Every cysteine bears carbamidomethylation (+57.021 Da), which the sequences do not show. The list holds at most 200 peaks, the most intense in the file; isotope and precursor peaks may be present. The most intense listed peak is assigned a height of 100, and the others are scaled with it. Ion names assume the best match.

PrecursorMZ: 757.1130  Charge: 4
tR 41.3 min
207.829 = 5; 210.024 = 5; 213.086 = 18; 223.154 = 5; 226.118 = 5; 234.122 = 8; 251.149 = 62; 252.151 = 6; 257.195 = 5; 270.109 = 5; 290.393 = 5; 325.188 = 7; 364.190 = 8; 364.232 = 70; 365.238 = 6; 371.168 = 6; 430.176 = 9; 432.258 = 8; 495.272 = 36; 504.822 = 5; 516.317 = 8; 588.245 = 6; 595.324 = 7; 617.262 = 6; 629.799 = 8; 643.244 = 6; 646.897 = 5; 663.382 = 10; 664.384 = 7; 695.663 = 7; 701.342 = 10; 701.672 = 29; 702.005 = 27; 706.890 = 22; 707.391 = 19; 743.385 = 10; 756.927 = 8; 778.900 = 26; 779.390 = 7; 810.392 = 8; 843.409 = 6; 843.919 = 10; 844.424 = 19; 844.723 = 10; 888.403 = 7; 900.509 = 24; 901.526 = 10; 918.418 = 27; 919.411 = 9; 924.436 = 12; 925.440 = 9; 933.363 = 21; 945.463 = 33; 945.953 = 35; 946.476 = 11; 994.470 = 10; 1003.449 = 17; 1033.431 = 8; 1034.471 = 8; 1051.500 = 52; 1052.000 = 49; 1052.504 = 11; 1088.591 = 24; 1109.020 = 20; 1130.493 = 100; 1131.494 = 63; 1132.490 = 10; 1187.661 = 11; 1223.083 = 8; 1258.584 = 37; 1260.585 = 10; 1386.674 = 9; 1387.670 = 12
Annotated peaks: 213.09 int. PD, 223.15 a2+, 251.15 b2+, 252.15 b2+ isotope, 257.20 int. KK, 270.11 int. PDG, 364.23 b3+, 365.24 b3+ isotope, 430.18 int. PSMN, 432.26 y4+, 495.27 b4+, 595.32 y5+, 629.80 y10++, 701.34 y18+++, 743.39 y12++, 778.90 y13++, 810.39 b7+, 843.41 y14++, 918.42 y7+, 924.44 b8+, 925.44 b8+ isotope, 945.46 y16++, 994.47 y17-NH3++, 1033.43 y8+, 1051.50 y18++, 1052.00 y18++ isotope, 1052.50 y18++ 2nd isotope, 1130.49 y9+, 1131.49 y9+ isotope, 1132.49 y9+ 2nd isotope, 1258.58 y10+, 1386.67 y11+, 1387.67 y11+ isotope
Peptide call: IHIMPSMNPDGFEAVKKPDCYYSIGR
ID confidence: near certain
Calculated mass: 3024.4296 Da
Precursor mass error: -2.2 ppm
Bond coverage: 16 of 25
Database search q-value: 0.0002
Source protein: Carboxypeptidase M (CPM, P14384)
Measured neutral mass: 3024.423 Da

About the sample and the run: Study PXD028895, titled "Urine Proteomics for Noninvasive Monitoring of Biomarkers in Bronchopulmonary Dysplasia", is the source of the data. The sample was prepared from Homo sapiens. Recorded for this sample: material: urine; time: within 72 hours of birth; extract: MStern Blotting tryptic digest. The protease here was trypsin. The spectra come from Q Exactive, and fragmentation was by HCD.